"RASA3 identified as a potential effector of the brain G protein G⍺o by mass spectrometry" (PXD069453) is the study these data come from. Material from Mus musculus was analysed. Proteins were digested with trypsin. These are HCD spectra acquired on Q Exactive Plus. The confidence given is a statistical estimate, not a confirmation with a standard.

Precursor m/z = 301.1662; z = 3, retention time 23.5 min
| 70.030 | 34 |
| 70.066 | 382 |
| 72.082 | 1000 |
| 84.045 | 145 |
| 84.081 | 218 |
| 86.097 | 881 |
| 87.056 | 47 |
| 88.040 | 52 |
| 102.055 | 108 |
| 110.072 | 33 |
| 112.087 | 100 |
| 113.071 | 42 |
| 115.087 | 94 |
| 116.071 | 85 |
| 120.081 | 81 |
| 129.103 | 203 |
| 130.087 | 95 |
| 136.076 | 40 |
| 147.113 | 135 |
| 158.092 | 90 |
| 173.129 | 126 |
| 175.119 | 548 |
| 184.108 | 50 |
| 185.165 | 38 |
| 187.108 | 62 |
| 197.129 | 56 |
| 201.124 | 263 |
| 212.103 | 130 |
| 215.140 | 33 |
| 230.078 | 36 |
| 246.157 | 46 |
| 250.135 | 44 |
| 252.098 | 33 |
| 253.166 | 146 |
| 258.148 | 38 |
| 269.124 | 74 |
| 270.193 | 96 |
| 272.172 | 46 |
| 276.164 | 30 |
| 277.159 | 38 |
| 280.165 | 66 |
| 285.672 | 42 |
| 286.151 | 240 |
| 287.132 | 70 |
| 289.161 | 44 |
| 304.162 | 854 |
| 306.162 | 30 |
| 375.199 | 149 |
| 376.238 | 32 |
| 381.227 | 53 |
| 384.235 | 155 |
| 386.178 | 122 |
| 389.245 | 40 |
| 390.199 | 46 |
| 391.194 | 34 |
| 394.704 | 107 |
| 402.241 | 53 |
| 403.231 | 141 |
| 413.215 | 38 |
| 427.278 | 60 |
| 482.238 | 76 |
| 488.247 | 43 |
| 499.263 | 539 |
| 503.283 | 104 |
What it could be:
#1 LRNDVER 99%
Molecular formula: C36H64N14O13; Monoisotopic mass: 900.4777 Da; Backbone bonds with an ion: 6 of 6; Species: Mus musculus; Precursor neutral mass: 900.477 Da; Order taken from the database: none
Matched peaks:
mz,ion
72.082,imm V
86.097,imm L/I
304.162,y2
175.119,y1
499.263,b4
286.151,y2-18
384.235,b3
253.166,b2-17
84.045,imm E-18
403.231,y3
386.178,internal RND
102.055,imm E
394.704,y6^2
112.087,imm R-17
270.193,b2
158.092,y1-17
482.238,b4-17
287.132,y2-17
88.040,imm D
184.108,b3-17^2
87.056,imm N
250.135,b4^2
230.078,internal ND